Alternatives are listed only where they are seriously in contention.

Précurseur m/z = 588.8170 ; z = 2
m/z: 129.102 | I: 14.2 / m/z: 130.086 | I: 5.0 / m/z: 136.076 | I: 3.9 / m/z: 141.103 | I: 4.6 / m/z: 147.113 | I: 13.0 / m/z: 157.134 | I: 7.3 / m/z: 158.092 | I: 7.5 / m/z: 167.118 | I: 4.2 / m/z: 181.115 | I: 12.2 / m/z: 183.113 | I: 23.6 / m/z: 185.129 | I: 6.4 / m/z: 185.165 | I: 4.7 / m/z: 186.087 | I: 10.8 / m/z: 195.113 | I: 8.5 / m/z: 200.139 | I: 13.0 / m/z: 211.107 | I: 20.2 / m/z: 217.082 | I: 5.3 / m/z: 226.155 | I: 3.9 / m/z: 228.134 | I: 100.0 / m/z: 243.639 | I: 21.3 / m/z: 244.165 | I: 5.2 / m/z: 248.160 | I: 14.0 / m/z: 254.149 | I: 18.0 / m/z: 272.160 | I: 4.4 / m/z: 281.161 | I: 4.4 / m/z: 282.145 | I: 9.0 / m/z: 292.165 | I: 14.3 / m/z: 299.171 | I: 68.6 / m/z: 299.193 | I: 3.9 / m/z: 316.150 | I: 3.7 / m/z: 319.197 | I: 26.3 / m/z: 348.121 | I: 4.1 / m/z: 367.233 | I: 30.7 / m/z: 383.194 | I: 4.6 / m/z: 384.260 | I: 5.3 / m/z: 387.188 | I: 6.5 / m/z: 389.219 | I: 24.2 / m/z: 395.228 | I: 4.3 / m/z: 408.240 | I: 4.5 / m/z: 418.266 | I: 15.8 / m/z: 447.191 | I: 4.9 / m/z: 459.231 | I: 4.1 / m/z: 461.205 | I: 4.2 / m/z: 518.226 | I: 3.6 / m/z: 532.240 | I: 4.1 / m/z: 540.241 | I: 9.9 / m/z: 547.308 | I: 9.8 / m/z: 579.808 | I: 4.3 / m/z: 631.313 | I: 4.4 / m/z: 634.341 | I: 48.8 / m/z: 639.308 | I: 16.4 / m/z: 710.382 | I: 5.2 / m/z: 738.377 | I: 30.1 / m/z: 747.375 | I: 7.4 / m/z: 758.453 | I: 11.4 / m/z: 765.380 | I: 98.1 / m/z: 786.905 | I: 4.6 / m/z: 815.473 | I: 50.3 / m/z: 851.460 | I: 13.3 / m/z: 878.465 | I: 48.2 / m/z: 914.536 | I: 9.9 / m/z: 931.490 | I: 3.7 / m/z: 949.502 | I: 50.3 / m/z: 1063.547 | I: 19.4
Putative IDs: {"LNALMSEVATK": 0.99}
Mass error: -2.2 ppm | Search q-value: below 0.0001 | Protein match: Saccharopine dehydrogenase-like oxidoreductase (LOC113496382, A0A7E5VSQ4) | Residues: 45-55
Annotation:
y1-H2O 129.102
y1-NH3 130.086
y1 147.113
internal AL-CO 157.134
internal NA-CO 158.092
internal AL 185.129
internal NA 186.087
a2 200.139
b2-NH3 211.107
internal SE 217.082
b2 228.134
y2 248.160
internal VAT-H2O 254.149
internal VAT 272.160
b3-H2O 281.161
b3-NH3 282.145
b3 299.171
internal SEV 316.150
y3 319.197
internal MSE 348.121
y7++ 383.194
internal SEVA 387.188
b4-NH3 395.228
y4 418.266
internal MSEV 447.191
internal LMSE 461.205
y5 547.308
precursor-H2O++ 579.808
y6 634.341
y7-H2O 747.375
y7 765.380
y8 878.465
y9-H2O 931.490
y9 949.502
y10 1063.547

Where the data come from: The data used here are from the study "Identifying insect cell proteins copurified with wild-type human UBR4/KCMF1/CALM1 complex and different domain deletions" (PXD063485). The sample material stems from Trichoplusia ni. Sample conditions: strain: High Five cells; material: purified recombinant human UBR4/KCMF1/CALM1 complex with copurified insect proteins; extract: HisTrap affinity and size-exclusion purification. Digest: trypsin. Instrument used: Orbitrap Exploris 480. Fragmentation used: HCD.